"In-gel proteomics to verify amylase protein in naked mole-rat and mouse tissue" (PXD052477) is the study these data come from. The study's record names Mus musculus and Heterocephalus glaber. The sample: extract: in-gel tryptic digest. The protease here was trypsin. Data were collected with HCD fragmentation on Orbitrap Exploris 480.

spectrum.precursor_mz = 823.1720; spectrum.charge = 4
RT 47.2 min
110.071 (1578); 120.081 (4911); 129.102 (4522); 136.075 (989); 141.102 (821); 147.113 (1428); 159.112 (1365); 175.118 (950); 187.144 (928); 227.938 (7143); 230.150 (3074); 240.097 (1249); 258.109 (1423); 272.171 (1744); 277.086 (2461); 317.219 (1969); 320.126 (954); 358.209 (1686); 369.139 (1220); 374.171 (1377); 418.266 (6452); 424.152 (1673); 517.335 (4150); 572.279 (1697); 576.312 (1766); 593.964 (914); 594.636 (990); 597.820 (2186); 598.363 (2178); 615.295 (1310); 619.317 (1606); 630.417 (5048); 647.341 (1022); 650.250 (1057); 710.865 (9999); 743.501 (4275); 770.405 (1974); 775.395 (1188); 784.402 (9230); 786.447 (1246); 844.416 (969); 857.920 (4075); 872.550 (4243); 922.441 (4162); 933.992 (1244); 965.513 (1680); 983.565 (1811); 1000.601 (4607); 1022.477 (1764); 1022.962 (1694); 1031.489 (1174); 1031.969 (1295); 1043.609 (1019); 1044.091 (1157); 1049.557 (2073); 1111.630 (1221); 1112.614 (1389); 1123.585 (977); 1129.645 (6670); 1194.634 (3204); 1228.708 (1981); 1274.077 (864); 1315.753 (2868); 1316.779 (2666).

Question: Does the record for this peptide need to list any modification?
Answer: Yep: oxidation on M15.

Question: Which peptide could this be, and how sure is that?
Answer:
  TKQFAPIHAEAPEFM[+15.9949]EMSVEQEILVTGIK | 0.98

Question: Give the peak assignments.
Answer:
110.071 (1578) Imm-H; 120.081 (4911) Imm-F; 129.102 (4522) y1-H2O; 136.075 (989) unknown; 141.102 (821) unknown; 147.113 (1428) y1; 159.112 (1365) y3++; 175.118 (950) unknown; 187.144 (928) unknown; 227.938 (7143) unknown; 230.150 (3074) b2; 240.097 (1249) int. EQ-H2O; 258.109 (1423) int. EQ; 272.171 (1744) unknown; 277.086 (2461) int. M[+15.9949]E; 317.219 (1969) y3; 320.126 (954) unknown; 358.209 (1686) b3; 369.139 (1220) unknown; 374.171 (1377) int. PEF; 418.266 (6452) y4; 424.152 (1673) int. EFM[+15.9949]; 517.335 (4150) y5; 572.279 (1697) b15+++; 576.312 (1766) b5; 593.964 (914) unknown; 594.636 (990) unknown; 597.820 (2186) b11++; 598.363 (2178) unknown; 615.295 (1310) b16+++; 619.317 (1606) int. PIHAEA; 630.417 (5048) y6; 647.341 (1022) unknown; 650.250 (1057) int. PEFM[+15.9949]E; 710.865 (9999) b13++; 743.501 (4275) y7; 770.405 (1974) unknown; 775.395 (1188) b14-H2O++; 784.402 (9230) b14++; 786.447 (1246) b7; 844.416 (969) unknown; 857.920 (4075) b15++; 872.550 (4243) y8; 922.441 (4162) b16++; 933.992 (1244) unknown; 965.513 (1680) unknown; 983.565 (1811) y9-NH3; 1000.601 (4607) y9; 1022.477 (1764) b18-H2O++; 1022.962 (1694) b18-NH3++; 1031.489 (1174) b18++; 1031.969 (1295) unknown; 1043.609 (1019) unknown; 1044.091 (1157) unknown; 1049.557 (2073) unknown; 1111.630 (1221) y10-H2O; 1112.614 (1389) y10-NH3; 1123.585 (977) b10; 1129.645 (6670) y10; 1194.634 (3204) b11; 1228.708 (1981) y11; 1274.077 (864) b22++; 1315.753 (2868) y12; 1316.779 (2666) unknown.

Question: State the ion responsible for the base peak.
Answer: The signal at m/z 710.865 corresponds to b13++, namely the first 13 residues (TKQFAPIHAEAPE), charge 2+.

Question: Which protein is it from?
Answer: ATP synthase subunit beta (Atp5b, G5BB67, Heterocephalus glaber), residues 160 to 188.